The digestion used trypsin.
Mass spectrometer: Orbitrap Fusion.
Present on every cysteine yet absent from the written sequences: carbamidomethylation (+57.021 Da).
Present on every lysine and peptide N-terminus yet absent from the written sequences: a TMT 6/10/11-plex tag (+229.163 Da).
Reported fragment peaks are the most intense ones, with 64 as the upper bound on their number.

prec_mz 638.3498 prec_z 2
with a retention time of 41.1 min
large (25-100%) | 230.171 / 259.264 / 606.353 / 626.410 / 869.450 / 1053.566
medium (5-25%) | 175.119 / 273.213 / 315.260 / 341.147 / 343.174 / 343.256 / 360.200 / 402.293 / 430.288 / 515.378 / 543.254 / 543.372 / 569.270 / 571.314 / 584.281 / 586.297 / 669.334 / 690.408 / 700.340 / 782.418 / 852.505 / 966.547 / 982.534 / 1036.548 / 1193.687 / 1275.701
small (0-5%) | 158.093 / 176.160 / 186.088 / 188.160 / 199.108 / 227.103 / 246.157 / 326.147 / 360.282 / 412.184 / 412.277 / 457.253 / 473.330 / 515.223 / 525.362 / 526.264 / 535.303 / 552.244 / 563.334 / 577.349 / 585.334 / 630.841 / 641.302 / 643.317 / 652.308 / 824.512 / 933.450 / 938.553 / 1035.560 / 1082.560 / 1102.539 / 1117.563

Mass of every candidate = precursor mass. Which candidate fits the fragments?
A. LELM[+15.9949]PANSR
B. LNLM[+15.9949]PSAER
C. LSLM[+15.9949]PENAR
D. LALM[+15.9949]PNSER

The answer is C, LSLM[+15.9949]PENAR.

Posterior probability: 99%
Fragment matches: 158.093: y1-NH3; 175.119: y1; 230.171: whole tag; 246.157: y2; 315.260: a1; 341.147: internal-PEN; 343.174: y3-NH3; 343.256: b1; 360.200: y3; 402.293: a2; 412.184: internal-PENA; 412.277: b2-H2O; 430.288: b2; 515.378: a3; 525.362: b3-H2O; 543.372: b3; 569.270: y5-NH3; 586.297: y5; 606.353: parent-CH4SO++; 626.410: b4-CH4SO; 669.334: y6-CH4SO; 690.408: b4; 782.418: y7-CH4SO; 852.505: b6-CH4SO; 869.450: y8-CH4SO; 933.450: y8; 966.547: b7-CH4SO; 1275.701: parent